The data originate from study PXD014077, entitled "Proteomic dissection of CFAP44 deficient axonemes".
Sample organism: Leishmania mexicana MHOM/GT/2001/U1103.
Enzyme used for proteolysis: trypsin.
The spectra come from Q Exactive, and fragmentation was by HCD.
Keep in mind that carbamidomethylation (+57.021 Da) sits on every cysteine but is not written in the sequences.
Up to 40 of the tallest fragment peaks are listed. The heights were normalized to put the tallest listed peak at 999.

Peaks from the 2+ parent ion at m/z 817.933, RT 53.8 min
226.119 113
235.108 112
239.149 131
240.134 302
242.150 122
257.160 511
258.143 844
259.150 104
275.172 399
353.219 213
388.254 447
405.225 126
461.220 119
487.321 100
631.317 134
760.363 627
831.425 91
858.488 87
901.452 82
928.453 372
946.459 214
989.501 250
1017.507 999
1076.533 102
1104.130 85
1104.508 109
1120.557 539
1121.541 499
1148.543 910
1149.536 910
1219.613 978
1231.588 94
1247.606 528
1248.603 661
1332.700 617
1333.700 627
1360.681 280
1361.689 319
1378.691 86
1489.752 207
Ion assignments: y2 at 275.172, y3 at 388.254, y4 at 487.321, b3 at 405.225, b5 at 631.317, b6 at 760.363, b8 at 946.459, b9 at 1017.507, b10 at 1148.543, b11 at 1247.606, b12 at 1360.681, y2-H2O at 257.160, y2-NH3 at 258.143, y8-NH3 at 858.488, b8-H2O at 928.453, a9 at 989.501, a11 at 1219.613, a12 at 1332.700, LQ internal at 242.150, b11 iso1 at 1248.603, a12 iso1 at 1333.700, b12 iso1 at 1361.689
Top hit: RFTPEEVSAMVLQK (99%)
Elemental formula: C72H119N19O22S
Cleavages seen: 8 of 13
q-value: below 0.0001
Species: Leishmania mexicana